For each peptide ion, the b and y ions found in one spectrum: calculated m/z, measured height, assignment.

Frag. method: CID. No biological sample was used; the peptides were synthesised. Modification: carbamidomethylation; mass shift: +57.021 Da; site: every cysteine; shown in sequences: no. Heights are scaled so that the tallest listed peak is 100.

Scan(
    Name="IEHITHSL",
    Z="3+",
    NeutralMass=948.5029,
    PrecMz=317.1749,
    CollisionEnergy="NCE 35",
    m_z=[110.071,132.102,190.600,219.134,229.124,243.134,247.142,285.666,297.666,354.195,356.193,366.195,380.193,409.711,418.717,457.241,493.277,570.325,594.325,707.383,731.383],
    intensity=[0.7,1.6,1.8,5.2,0.1,1.7,0.4,7.2,1.7,2.9,0.4,9.1,6.4,72.8,100.0,4.0,0.2,2.3,0.7,0.1,0.1],
    ion=["imm. H","y1","b3++","y2","y4++","b2","b4++","y5++","b5++","y6++","y3","b6++","b3","b7++","y7++","y4","b4","y5","b5","y6","b6"]
)

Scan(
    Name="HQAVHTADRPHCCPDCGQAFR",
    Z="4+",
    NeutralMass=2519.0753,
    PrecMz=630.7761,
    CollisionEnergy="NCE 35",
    m_z=[191.768,197.116,225.450,249.130,261.145,266.125,287.148,287.472,322.187,337.162,337.672,339.506,369.671,371.856,373.191,393.224,427.185,430.704,436.230,470.886,475.711,502.201,508.755,521.283,524.230,554.234,555.726,557.281,573.289,578.305,592.577,594.923,616.256,635.742,648.267,649.938,667.274,674.337,695.625,704.271,705.826,709.960,728.648,733.639,738.335,745.374,752.327,752.798,782.662,785.841,795.013,830.848,834.368,853.362,860.401,888.362,891.881,923.880,950.415,971.896,974.404,1000.407,1016.502,1042.933,1064.436,1092.468,1110.446,1113.555,1127.986,1173.489,1270.476,1504.588],
    intensity=[0.3,1.2,13.2,7.8,1.5,11.7,12.5,12.5,8.5,7.6,7.6,2.7,5.3,3.0,7.9,14.0,2.0,4.6,13.1,8.5,37.4,6.4,24.0,14.6,43.0,11.7,20.6,22.6,19.0,40.0,17.9,100.0,30.0,1.2,16.8,17.5,10.2,1.6,8.8,5.7,7.1,6.0,10.2,6.7,53.0,4.1,48.9,26.8,3.1,27.5,24.7,9.6,36.6,15.2,9.3,22.0,11.2,33.9,57.1,2.3,40.7,2.0,1.2,2.0,2.3,0.8,4.3,3.0,0.8,0.7,1.1,0.2],
    ion=["b5+++","y3++","b6+++","b7+++","y4++","b2","b5++","b8+++","y2","b3","b6++","b9+++","y6++","b10+++","b7++","y3","y7++","b8++","b4","b12+++","y8++","y12+++","b9++","y4","b13+++","y13+++","y9++","b10++","b5","y5","y14+++","b15+++","y15+++","y10++","b16+++","y16+++","b17+++","b6","y17+++","y11++","b12++","b18+++","y18+++","b19+++","y6","b7","y19+++","y12++","b20+++","b13++","y20+++","y13++","b14++","y7","b8","y14++","b15++","y15++","y8","b16++","y16++","b17++","b9","y17++","b18++","y18++","y9","b10","y19++","b20++","y10","y12"]
)

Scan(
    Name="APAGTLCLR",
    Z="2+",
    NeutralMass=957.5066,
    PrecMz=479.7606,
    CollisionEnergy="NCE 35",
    m_z=[169.097,175.119,240.134,281.163,288.203,297.156,331.686,360.197,395.716,398.203,444.242,448.234,511.287,561.318,662.365,671.318,719.387,784.402,790.424,887.477],
    intensity=[8.2,2.1,5.5,0.4,2.2,2.9,0.9,0.3,1.5,3.5,100.0,11.3,2.5,16.0,9.7,0.8,29.1,1.6,37.9,1.2],
    ion=["b2","y1","b3","y4++","y2","b4","y5++","y6++","y7++","b5","y8++","y3","b6","y4","y5","b7","y6","b8","y7","y8"]
)

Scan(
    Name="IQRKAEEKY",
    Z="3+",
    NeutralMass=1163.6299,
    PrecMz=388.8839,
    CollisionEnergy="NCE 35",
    m_z=[182.081,242.150,263.677,299.195,310.176,320.153,363.716,384.200,439.219,462.251,492.285,526.280,526.346,568.261,597.383,639.298,726.426,855.468],
    intensity=[19.4,6.2,8.6,13.3,17.8,2.0,12.2,22.8,1.0,13.0,100.0,38.4,38.4,2.4,4.3,2.7,3.0,4.3],
    ion=["y1","b2","b4++","b5++","y2","y5++","b6++","y6++","y3","y7++","b8++","y8++","b4","y4","b5","y5","b6","b7"]
)

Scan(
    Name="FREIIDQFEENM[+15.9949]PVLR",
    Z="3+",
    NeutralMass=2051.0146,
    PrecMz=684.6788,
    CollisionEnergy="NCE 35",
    m_z=[217.113,242.666,288.203,304.177,316.183,330.197,373.205,387.271,387.711,433.219,437.726,451.740,484.324,502.247,525.274,546.303,575.782,589.796,631.360,639.811,654.317,659.388,697.324,711.338,745.403,753.867,774.414,784.856,810.409,833.383,874.445,882.917,902.473,939.459,1003.488,1049.542,1150.556,1178.584,1307.627,1393.642,1421.670,1568.705,1764.826],
    intensity=[0.1,2.3,10.9,3.2,3.1,0.3,6.2,5.1,5.1,1.0,6.9,3.0,100.0,13.8,16.8,4.6,22.4,29.0,28.7,9.4,33.4,21.8,4.9,15.3,27.4,3.6,11.0,91.5,1.2,2.3,40.8,30.5,22.6,56.1,20.7,16.2,4.8,8.2,2.2,0.2,1.2,0.6,0.2],
    ion=["b3++","y4++","y2","b2","y5++","b5++","y6++","y3","b6++","b3","y7++","b7++","y4","y8++","b8++","b4","y9++","b9++","y5","y10++","b10++","b5","y11++","b11++","y6","y12++","b6","b12++","y13++","b13++","y7","b14++","b7","b15++","y8","b8","y9","b9","b10","y11","b11","b12","b14"]
)

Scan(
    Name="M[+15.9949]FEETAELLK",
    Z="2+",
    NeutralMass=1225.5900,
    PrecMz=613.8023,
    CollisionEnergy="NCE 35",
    m_z=[260.197,287.184,295.111,337.708,373.281,402.229,424.154,502.324,540.285,553.196,573.361,654.244,674.408,725.281,803.451,854.324,932.494,967.408,1079.562,1080.492],
    intensity=[8.4,3.0,33.6,0.6,11.7,0.1,30.2,15.0,2.1,13.0,30.5,5.2,40.8,5.6,72.4,7.7,100.0,9.3,11.2,16.2],
    ion=["y2","y5++","b2","y6++","y3","y7++","b3","y4","y9++","b4","y5","b5","y6","b6","y7","b7","y8","b8","y9","b9"]
)

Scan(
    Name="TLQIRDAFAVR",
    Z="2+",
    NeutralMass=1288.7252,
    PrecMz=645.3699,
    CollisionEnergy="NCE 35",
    m_z=[215.139,274.187,282.169,343.198,345.224,364.208,399.727,456.282,473.261,474.275,492.293,508.780,538.304,558.314,563.330,594.846,612.383,678.357,727.410,798.447,834.458,945.515,947.542,1016.552,1075.601,1115.621],
    intensity=[1.9,3.4,0.3,5.9,6.4,0.7,0.2,2.2,1.2,2.9,9.5,2.4,4.5,0.7,100.0,5.6,10.4,23.6,86.0,5.1,1.0,11.0,0.7,28.4,0.1,42.3],
    ion=["b2","y2","y5++","b3","y3","b6++","b7++","b4","b8++","y8++","y4","b9++","y9++","b10++","y5","y10++","b5","y6","b6","b7","y7","b8","y8","b9","y9","b10"]
)

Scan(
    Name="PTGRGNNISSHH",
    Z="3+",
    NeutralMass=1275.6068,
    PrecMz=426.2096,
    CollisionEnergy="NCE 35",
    m_z=[156.077,199.108,206.619,234.104,235.130,256.129,290.646,347.667,349.172,380.168,404.688,405.714,412.230,449.230,467.200,469.252,492.746,511.250,539.760,561.276,580.284,583.295,590.284,694.327,697.338,810.422,865.391,897.454,984.486],
    intensity=[26.0,3.5,0.4,4.8,2.1,0.9,2.4,48.2,38.6,28.7,21.1,41.0,34.5,8.5,62.2,3.3,2.2,6.1,50.5,100.0,6.5,4.4,53.5,15.0,9.9,1.0,0.4,1.3,0.9],
    ion=["y1","b2","b4++","y4++","b5++","b3","y5++","y6++","b7++","y3","y7++","b8++","b4","b9++","y4","b5","b10++","y9++","y10++","b11++","y5","b6","y11++","y6","b7","b8","y8","b9","b10"]
)

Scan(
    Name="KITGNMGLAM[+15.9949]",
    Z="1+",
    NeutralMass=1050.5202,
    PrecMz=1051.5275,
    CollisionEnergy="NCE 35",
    m_z=[343.234,350.174,400.255,407.196,514.298,538.236,645.339,652.279,702.360,709.301,810.348,815.444,886.482,923.432],
    intensity=[1.4,0.5,0.5,1.3,3.0,3.0,16.5,2.6,6.9,4.2,11.3,49.3,100.0,7.0],
    ion=["b3","y3","b4","y4","b5","y5","b6","y6","b7","y7","y8","b8","b9","y9"]
)

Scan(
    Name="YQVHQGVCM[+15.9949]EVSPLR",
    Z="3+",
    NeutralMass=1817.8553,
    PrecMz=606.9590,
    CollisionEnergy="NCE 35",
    m_z=[175.119,193.132,286.182,288.203,292.129,357.172,385.256,391.198,406.706,424.221,472.288,486.721,504.236,528.257,560.239,571.356,582.281,624.760,646.310,656.315,674.295,700.399,713.337,714.840,717.811,764.374,766.337,812.405,822.879,847.434,972.436,1007.465,1119.471,1248.514,1291.613],
    intensity=[3.1,0.3,1.4,2.0,21.8,3.0,22.1,5.5,7.1,13.9,100.0,14.2,42.4,14.7,26.5,60.4,6.8,50.1,6.7,9.5,75.4,39.3,3.1,22.2,10.3,57.6,2.7,32.2,11.5,18.0,9.5,4.9,1.6,0.5,1.0],
    ion=["y1","y3++","y5++","y2","b2","b6++","y3","b3","b7++","y7++","y4","b8++","y8++","b4","b9++","y5","y10++","b10++","y11++","b5","b11++","y6","b6","y12++","b12++","y13++","b13++","b7","b14++","y7","b8","y8","b9","b10","y11"]
)

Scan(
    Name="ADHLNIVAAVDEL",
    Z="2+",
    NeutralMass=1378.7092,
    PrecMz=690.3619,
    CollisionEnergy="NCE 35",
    m_z=[261.145,324.130,376.171,382.208,417.727,437.214,453.246,475.240,502.780,546.277,551.257,560.293,617.314,624.815,664.341,716.383,763.410,829.467,834.447,905.484,943.509,1004.552,1056.594,1119.579,1193.652,1248.622],
    intensity=[4.3,0.8,24.4,0.6,2.3,1.2,14.9,21.2,18.8,22.8,4.1,19.2,35.4,88.6,22.5,12.9,50.1,2.7,47.9,73.7,1.0,100.0,0.5,19.1,0.1,4.3],
    ion=["y2","b3","y3","b7++","b8++","b4","b9++","y4","b10++","y5","b5","b11++","y6","b12++","b6","y7","b7","y8","b8","b9","y9","b10","y10","b11","y11","b12"]
)

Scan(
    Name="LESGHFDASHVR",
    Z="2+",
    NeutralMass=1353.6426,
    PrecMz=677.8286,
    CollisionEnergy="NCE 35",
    m_z=[243.134,274.187,330.166,336.161,387.187,411.246,416.209,429.193,484.738,498.278,513.249,524.246,541.239,556.765,569.315,590.773,621.286,671.315,684.342,786.342,831.411,857.379,944.411,968.470,1025.491,1081.470,1112.523,1180.538,1241.566],
    intensity=[1.1,2.8,1.4,0.3,0.6,8.7,1.3,2.6,28.6,11.6,10.3,17.1,3.7,100.0,40.1,1.2,14.3,10.5,16.1,21.1,48.3,6.1,3.0,5.8,3.4,1.9,8.9,7.2,0.3],
    ion=["b2","y2","b3","b6++","b4","y3","y7++","b8++","y8++","y4","y9++","b5","b10++","y10++","y5","b11++","y11++","b6","y6","b7","y7","b8","b9","y8","y9","b10","y10","b11","y11"]
)

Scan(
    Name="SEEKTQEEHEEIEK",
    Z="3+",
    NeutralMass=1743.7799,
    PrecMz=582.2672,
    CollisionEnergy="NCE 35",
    m_z=[195.123,217.082,276.155,288.137,346.124,352.167,389.239,392.695,416.688,457.217,474.219,481.209,518.282,521.738,549.739,614.260,636.291,647.325,678.781,700.339,703.326,735.323,764.860,784.384,799.844,829.381,832.368,961.411,1042.469,1170.527,1227.512,1271.575],
    intensity=[2.3,13.5,6.1,2.3,5.3,0.6,6.2,15.7,5.6,18.2,18.9,10.8,25.8,7.2,28.6,9.3,36.9,25.4,22.0,23.1,5.5,11.9,100.0,27.5,23.8,4.5,14.8,12.1,1.5,1.1,0.8,1.2],
    ion=["y3++","b2","y2","b5++","b3","b6++","y3","y6++","b7++","y7++","b4","b8++","y4","y8++","b9++","b10++","y10++","y5","b11++","y11++","b6","b12++","y12++","y6","b13++","y13++","b7","b8","y8","y9","b10","y10"]
)

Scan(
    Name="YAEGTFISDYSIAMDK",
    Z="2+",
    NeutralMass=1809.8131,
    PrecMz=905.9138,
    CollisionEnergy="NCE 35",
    m_z=[262.140,364.150,393.180,421.172,464.217,515.232,522.219,571.774,577.301,645.308,664.333,669.288,695.832,724.342,782.372,788.864,824.382,827.397,869.404,942.424,984.431,1029.456,1142.540,1147.494,1234.526,1289.608,1347.610,1390.656,1418.647,1447.677,1549.688,1576.720,1647.757,1664.715],
    intensity=[1.0,4.1,5.7,2.7,18.6,1.0,6.0,1.5,5.2,1.9,10.9,8.6,0.4,2.0,13.5,21.6,2.0,12.3,12.6,19.9,5.6,100.0,51.8,5.0,3.1,45.6,4.9,9.3,4.1,15.2,3.7,3.6,1.0,3.3],
    ion=["y2","b3","y3","b4","y4","y9++","b5","y10++","y5","y11++","y6","b6","y12++","y13++","b7","y14++","y15++","y7","b8","y8","b9","y9","y10","b10","b11","y11","b12","y12","b13","y13","b14","y14","y15","b15"]
)